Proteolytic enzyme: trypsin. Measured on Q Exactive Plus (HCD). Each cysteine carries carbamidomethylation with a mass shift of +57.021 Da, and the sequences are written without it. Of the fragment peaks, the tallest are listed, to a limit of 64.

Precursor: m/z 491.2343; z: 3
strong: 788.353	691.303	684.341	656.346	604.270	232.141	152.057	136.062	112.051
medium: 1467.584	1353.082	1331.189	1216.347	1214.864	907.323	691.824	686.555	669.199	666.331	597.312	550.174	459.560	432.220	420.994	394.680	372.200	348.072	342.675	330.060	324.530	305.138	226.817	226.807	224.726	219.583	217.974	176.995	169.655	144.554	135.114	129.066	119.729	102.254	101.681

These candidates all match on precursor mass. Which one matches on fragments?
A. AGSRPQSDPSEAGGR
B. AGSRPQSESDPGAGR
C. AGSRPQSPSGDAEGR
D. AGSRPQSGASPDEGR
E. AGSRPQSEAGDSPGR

C, peptide AGSRPQSPSGDAEGR. b and y ion matches: 8 for A, 8 for B, 11 for C, 8 for D and 8 for E.

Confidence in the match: 0.99
Labelled peaks: b7+ (684.341) | y7+ (691.303) | y6+ (604.270) | y8+ (788.353) | y2+ (232.141) | a7+ (656.346) | y4+ (432.220) | b6+ (597.312) | y8++ (394.680) | b4+ (372.200) | b7++ (342.675) | b2+ (129.066) | y14-H2O++ (691.824) | b7-H2O+ (666.331)